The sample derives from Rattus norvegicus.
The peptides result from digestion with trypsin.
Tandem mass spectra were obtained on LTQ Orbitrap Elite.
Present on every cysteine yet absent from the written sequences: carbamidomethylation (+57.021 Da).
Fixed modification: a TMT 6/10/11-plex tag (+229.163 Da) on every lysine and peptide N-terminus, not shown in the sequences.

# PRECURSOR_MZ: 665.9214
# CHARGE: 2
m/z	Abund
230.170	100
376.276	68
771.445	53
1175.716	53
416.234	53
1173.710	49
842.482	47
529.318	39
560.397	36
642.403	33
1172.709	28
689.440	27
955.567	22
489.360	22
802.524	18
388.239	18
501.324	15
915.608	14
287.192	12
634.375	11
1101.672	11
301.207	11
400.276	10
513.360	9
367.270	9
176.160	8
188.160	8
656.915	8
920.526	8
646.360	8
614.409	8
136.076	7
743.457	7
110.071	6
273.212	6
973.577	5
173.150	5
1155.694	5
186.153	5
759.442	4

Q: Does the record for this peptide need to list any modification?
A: The answer is no.

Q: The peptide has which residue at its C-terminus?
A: K = lysine.

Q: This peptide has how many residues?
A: It contains 8 residues.

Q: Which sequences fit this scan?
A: GELLEAIK
Conf.: confident

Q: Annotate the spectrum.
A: 230.170 is tag ion; 287.192 is b(1); 376.276 is y(1); 388.239 is a(2); 416.234 is b(2); 489.360 is y(2); 501.324 is a(3); 529.318 is b(3); 560.397 is y(3); 614.409 is a(4); 642.403 is b(4); 656.915 is p-H2O²⁺; 689.440 is y(4); 771.445 is b(5); 802.524 is y(5); 842.482 is b(6); 915.608 is y(6); 955.567 is b(7)